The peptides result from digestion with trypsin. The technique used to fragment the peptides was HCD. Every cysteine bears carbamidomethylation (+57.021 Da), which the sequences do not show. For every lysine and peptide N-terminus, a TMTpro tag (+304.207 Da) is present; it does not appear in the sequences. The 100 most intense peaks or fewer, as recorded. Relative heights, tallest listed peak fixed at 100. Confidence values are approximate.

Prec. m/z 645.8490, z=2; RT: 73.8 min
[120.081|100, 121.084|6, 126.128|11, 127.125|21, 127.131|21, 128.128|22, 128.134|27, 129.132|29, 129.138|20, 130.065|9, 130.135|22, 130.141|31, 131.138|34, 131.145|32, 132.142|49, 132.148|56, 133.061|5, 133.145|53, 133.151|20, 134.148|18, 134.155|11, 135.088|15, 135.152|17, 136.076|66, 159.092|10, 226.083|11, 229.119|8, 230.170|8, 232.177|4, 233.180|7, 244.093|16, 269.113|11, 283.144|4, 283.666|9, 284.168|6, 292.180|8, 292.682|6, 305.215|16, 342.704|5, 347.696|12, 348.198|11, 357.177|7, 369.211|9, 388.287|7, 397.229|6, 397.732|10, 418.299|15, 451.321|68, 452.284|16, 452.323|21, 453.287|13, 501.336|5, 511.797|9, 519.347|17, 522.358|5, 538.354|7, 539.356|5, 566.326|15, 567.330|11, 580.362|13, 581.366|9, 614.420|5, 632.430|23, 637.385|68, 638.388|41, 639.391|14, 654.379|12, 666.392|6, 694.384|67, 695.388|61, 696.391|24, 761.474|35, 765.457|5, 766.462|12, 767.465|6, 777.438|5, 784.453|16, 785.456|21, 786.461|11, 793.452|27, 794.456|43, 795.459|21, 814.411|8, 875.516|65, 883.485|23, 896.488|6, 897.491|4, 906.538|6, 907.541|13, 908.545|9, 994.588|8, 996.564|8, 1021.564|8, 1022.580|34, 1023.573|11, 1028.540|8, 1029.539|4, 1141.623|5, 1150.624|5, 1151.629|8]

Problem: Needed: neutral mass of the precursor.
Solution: Using (m/z − 1.00728) × 2, the mass is 1289.683 Da.

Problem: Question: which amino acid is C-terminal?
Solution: Serine (S)

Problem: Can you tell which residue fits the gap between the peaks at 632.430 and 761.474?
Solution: It works out to 129.044, which fits glutamate (E) (residue mass 129.043).

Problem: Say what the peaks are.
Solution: y2+ +YS (269.113), b1+ +L (418.299), b2+ +T (519.347), b3+ +L (632.430), b4+ +E (761.474), b5+ +N (875.516), b6+ +F (1022.580), b2-H2O+ (501.336), b3-H2O+ (614.420), a6+ (994.588), int. LEN (357.177), Imm-F (120.081), Imm-Y (136.076), whole tag (305.215), tag reporter (126.128), tag reporter (127.125), tag reporter (127.131), tag reporter (128.128), tag reporter (128.134), tag reporter (129.132), tag reporter (129.138), tag reporter (130.135), tag reporter (130.141), tag reporter (131.138), tag reporter (131.145), tag reporter (132.142), tag reporter (132.148), tag reporter (133.145), tag reporter (133.151), tag reporter (134.148), tag reporter (134.155), tag reporter (135.152), Imm-F M+1 (121.084)

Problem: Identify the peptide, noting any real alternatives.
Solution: LTLENFYS (prob. 98%)

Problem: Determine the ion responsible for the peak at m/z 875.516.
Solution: That peak, m/z 875.516, is b5+: the first 5 residues (LTLEN), charge 1+.

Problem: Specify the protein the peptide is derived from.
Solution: Serine/threonine-protein kinase 38-like (Stk38l, Q7TSE6), residues 26 to 33.